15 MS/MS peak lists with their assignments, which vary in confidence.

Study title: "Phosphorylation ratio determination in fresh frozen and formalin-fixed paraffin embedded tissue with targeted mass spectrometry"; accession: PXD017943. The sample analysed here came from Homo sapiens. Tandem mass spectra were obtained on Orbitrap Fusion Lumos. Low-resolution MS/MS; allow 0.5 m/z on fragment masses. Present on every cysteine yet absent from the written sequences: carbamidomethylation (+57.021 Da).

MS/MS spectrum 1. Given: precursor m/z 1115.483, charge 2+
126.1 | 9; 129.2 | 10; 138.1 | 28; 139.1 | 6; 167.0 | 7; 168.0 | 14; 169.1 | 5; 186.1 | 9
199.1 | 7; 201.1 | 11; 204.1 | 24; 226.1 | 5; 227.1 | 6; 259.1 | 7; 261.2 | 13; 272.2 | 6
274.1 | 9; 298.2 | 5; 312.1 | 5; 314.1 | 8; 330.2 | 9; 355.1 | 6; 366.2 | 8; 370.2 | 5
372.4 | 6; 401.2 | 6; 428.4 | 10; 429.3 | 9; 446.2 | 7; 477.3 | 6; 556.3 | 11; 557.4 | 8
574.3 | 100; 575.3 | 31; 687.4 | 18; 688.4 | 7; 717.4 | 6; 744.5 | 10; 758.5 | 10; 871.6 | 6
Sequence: not identified

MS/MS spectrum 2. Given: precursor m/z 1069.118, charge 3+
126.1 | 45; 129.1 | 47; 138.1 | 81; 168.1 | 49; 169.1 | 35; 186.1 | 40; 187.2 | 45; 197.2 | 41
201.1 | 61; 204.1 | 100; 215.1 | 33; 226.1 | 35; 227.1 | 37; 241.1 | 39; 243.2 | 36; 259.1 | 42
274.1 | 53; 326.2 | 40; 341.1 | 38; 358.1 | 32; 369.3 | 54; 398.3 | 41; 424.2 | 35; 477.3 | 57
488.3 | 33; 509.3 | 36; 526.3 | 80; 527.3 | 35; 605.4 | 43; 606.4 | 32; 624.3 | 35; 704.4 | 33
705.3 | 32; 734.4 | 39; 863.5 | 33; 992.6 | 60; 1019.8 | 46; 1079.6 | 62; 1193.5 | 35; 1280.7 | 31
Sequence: none found

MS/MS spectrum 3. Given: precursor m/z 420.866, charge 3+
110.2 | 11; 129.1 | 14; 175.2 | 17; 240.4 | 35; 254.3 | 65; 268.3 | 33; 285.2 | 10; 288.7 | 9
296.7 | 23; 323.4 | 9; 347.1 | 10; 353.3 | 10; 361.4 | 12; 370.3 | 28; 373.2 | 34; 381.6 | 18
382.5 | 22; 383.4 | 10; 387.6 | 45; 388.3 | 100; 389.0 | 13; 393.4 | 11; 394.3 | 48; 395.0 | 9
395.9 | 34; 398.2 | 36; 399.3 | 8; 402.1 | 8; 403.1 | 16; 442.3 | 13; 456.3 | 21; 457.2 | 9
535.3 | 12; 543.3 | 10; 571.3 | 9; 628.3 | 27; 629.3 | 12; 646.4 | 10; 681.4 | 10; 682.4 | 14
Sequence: RQLHGES(ph)PTR (firm, 98%)
Taxon: Homo sapiens
Assigned peaks:
  388.3 precursor-98^3
  398.2 b3
  373.2 y3
  395.9 b7-98^2
  268.3 b4^2
  370.3 a3
  628.3 y6-98
  296.7 b5^2 or b8-98^3
  175.2 y1
  129.1 a1
  442.3 y4-98
  535.3 b4
  629.3 y6-98 iso1
  361.4 b6^2
  110.2 immonium H
  285.2 b2
  571.3 y5-98
  399.3 b3 iso1

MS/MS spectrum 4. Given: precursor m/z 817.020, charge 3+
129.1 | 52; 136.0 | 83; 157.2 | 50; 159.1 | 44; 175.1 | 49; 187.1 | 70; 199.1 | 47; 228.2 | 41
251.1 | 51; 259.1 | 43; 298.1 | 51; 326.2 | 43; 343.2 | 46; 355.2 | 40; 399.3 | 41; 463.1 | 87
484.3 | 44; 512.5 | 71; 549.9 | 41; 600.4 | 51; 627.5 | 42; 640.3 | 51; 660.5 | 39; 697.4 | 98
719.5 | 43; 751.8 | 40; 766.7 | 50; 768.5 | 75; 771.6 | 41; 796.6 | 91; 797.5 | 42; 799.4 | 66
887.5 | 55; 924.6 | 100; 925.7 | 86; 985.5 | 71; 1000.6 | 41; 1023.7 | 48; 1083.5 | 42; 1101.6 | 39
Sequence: WRPSIGVQVETISDS(ph)DT(ph)ENR (fair, 70%) / WRPSIGVQVETIS(ph)DS(ph)DTENR (speculative, 15%) / WRPSIGVQVETIS(ph)DSDT(ph)ENR (speculative, 10%)
Too few site-determining ions to place the modification firmly.
Taxon: Homo sapiens
Assigned peaks (first sequence):
  924.6 b8
  697.4 b6
  796.6 b7
  512.5 b9^2
  640.3 b5
  157.2 y1-18
  175.1 y1
  1023.7 b9
  343.2 b2
  159.1 immonium W
  627.5 b11^2
  797.5 b7 iso1
  1083.5 y8

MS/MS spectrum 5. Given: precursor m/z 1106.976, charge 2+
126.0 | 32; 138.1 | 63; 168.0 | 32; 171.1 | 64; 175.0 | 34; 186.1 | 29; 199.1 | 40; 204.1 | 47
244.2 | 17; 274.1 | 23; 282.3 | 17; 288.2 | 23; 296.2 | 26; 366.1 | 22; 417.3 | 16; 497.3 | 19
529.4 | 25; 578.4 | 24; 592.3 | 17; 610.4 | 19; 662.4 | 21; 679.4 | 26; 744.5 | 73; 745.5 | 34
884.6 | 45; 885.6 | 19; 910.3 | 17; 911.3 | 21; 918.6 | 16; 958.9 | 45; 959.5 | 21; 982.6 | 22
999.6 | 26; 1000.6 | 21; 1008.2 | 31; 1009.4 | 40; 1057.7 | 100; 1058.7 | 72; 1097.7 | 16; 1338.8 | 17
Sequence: TPPSNLS(ph)PIEDAS(ph)PTEELR (firm, 98%)
Assigned peaks:
  1057.7 precursor-98^2
  744.5 y6
  171.1 a2
  884.6 y8-98
  199.1 b2
  745.5 y6 iso1
  175.0 y1
  1008.2 y17^2
  296.2 b3
  679.4 b7-98
  288.2 y2
  982.6 y8
  366.1 b4-17
  911.3 y7
  885.6 y8-98 iso1
  610.4 b6
  497.3 b5
  910.3 y16-98^2
  592.3 b6-18
  417.3 y3

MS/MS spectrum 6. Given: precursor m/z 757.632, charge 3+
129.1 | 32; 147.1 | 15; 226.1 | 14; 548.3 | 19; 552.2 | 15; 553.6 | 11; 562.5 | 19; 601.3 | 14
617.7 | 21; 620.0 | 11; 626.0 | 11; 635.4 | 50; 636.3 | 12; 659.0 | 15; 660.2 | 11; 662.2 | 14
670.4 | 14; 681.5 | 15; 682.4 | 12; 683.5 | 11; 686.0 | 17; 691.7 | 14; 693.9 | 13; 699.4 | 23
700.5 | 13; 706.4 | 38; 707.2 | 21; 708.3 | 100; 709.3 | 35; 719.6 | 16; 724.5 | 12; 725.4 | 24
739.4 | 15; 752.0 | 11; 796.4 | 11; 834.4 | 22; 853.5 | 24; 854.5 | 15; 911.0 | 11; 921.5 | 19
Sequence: no peptide assigned

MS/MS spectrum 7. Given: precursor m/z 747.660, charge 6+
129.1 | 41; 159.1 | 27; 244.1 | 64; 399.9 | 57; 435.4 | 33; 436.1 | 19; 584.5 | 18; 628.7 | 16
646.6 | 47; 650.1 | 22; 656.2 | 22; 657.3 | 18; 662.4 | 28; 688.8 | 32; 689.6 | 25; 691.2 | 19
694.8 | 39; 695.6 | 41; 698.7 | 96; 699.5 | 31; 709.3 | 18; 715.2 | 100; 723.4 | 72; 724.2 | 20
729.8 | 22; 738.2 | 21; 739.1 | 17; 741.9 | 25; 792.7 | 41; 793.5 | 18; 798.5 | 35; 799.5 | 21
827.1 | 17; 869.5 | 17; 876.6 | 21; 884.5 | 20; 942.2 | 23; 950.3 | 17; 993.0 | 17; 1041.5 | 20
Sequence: unknown

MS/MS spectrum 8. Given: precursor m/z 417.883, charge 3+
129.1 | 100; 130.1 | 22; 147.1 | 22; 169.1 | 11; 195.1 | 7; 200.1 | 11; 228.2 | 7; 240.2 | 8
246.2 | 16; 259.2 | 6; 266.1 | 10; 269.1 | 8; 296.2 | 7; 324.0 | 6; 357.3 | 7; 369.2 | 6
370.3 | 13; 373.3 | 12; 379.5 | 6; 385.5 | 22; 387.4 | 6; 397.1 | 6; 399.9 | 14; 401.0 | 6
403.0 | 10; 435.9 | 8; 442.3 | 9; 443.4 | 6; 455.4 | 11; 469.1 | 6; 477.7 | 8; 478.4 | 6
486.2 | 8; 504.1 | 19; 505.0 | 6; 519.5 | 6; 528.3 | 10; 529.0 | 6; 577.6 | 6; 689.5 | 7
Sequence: none found

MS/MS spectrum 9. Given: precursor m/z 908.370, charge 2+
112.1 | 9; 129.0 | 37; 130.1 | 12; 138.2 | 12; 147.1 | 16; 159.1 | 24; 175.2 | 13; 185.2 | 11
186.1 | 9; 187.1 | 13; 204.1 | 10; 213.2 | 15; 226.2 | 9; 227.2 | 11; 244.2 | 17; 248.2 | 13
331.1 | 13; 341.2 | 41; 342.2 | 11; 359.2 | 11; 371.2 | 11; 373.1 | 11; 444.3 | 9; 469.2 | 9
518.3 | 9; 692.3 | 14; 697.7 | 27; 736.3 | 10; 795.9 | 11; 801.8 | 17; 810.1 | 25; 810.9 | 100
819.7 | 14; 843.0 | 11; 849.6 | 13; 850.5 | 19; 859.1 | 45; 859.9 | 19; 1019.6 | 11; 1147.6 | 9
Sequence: no peptide assigned

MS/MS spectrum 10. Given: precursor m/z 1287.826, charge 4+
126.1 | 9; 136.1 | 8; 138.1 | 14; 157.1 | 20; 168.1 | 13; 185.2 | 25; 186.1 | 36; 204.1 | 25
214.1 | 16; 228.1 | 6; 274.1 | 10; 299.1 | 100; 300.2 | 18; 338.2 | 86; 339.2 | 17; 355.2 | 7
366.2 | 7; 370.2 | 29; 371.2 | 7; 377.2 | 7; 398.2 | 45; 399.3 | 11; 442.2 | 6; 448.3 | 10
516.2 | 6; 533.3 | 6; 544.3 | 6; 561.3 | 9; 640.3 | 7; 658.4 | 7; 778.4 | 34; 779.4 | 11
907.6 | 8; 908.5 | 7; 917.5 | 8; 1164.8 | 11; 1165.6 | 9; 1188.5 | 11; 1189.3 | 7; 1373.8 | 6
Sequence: unknown

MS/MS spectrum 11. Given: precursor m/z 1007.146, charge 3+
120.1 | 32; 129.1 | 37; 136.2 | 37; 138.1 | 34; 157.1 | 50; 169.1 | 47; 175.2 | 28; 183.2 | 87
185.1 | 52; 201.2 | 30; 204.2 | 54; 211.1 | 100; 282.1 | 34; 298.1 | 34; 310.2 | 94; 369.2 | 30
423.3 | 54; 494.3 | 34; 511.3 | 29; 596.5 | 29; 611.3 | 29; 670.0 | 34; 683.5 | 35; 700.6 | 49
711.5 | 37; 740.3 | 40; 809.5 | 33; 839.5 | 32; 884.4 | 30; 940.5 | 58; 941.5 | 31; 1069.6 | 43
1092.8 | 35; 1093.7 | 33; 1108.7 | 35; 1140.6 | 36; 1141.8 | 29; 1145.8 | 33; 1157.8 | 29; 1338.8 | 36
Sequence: AIPLVLVSGNHDIGNT(ph)PTAETVEEFCR (tentative, 60%) / AIPLVLVS(ph)GNHDIGNTPTAETVEEFCR (speculative, 35%)
Too few site-determining ions to place the modification firmly.
Taxon: Homo sapiens
Assigned peaks (first sequence):
  940.5 y7
  185.1 b2
  157.1 a2 or y1-18
  1069.6 y8
  740.3 y5
  1140.6 y9 or b22^2
  1338.8 y11
  1108.7 y20-98^2
  282.1 b3
  670.0 y11^2
  494.3 b5
  120.1 immonium F
  839.5 y6
  941.5 y7 iso1
  1157.8 y20^2
  611.3 y4
  175.2 y1

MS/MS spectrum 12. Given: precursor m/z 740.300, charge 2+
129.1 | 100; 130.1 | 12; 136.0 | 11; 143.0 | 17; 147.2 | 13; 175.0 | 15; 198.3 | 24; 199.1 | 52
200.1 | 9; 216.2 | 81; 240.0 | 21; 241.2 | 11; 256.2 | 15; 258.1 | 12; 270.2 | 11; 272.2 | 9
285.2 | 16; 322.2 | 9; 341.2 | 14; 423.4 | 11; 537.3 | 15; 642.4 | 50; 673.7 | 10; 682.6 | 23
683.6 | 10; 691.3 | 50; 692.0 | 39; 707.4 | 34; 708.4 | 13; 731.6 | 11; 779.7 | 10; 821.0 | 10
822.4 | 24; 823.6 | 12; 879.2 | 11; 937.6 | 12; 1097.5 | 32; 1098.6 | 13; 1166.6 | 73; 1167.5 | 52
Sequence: SKS(ph)CDDGLNTFR (firm, 99%)
Taxon: Homo sapiens
Assigned peaks:
  216.2 b2
  1166.6 y10-98
  1167.5 y10-98 iso1
  199.1 b2-17
  691.3 precursor-98^2
  707.4 y6
  1097.5 y9
  822.4 y7
  198.3 b2-18
  285.2 b3-98
  537.3 y4
  175.0 y1
  1098.6 y9 iso1
  708.4 y6 iso1
  937.6 y8
  823.6 y7 iso1
  423.4 y3 or b8-98^2
  731.6 precursor-18^2
  322.2 y2

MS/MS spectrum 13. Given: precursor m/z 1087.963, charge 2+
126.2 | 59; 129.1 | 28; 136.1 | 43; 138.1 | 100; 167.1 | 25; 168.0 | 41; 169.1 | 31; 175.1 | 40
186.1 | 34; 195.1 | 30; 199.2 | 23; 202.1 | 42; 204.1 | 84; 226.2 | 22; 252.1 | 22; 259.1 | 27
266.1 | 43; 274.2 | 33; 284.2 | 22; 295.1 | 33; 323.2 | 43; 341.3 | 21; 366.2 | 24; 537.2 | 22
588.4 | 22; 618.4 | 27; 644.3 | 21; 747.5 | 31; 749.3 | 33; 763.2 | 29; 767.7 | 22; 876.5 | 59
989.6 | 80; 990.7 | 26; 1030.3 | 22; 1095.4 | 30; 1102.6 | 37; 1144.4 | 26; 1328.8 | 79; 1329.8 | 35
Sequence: no confident match

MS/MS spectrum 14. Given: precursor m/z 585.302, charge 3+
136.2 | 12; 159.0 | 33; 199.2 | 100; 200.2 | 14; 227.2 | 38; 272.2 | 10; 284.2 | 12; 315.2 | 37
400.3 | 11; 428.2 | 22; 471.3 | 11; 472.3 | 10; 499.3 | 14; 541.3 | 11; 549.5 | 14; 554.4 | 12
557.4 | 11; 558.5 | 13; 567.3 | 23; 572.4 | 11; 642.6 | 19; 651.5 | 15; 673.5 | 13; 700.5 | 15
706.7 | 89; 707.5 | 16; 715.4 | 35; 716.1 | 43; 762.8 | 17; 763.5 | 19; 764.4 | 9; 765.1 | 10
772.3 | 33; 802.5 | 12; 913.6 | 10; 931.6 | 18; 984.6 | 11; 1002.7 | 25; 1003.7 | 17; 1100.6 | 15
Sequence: ILGAWLAEETSS(ph)LRK (tentative, 50%) / ILGAWLAEETS(ph)SLRK (tentative, 40%) / ILGAWLAEET(ph)SSLRK (speculative, 5%)
Too few site-determining ions to place the modification firmly.
Taxon: Homo sapiens
Assigned peaks (first sequence):
  199.2 a2
  227.2 b2
  715.4 y13-98^2
  159.0 immonium W
  772.3 y14-98^2
  931.6 y8-98
  651.5 y11-98^2
  1100.6 y9
  700.5 y11^2
  558.5 y10-98^2
  673.5 y6-98
  284.2 b3
  802.5 y7-98
  541.3 b5
  572.4 y5-98

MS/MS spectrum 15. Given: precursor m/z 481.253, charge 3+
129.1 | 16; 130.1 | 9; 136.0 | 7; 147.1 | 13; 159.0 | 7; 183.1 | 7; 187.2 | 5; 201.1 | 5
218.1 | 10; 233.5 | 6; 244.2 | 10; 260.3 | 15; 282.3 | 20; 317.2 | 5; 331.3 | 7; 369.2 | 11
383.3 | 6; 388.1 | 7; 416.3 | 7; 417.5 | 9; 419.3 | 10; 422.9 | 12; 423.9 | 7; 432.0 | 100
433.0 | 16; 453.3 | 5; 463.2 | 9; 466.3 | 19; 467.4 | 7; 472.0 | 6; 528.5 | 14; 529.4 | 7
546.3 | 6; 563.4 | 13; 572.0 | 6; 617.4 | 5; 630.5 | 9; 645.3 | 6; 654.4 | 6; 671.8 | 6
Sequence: VSLSPHS(ph)PLLSPK (good, 85%) / VSLS(ph)PHSPLLSPK (speculative, 15%)
Too few site-determining ions to place the modification firmly.
Taxon: Homo sapiens
Assigned peaks (first sequence):
  282.3 b3-18
  466.3 b5-18
  129.1 y1-18
  528.5 y9^2
  147.1 y1
  369.2 b4-18
  419.3 y11^3
  244.2 y2
  159.0 a2
  331.3 y3
  467.4 b5-18 iso1
  654.4 y6
  671.8 y12^2
  572.0 y10^2
  187.2 b2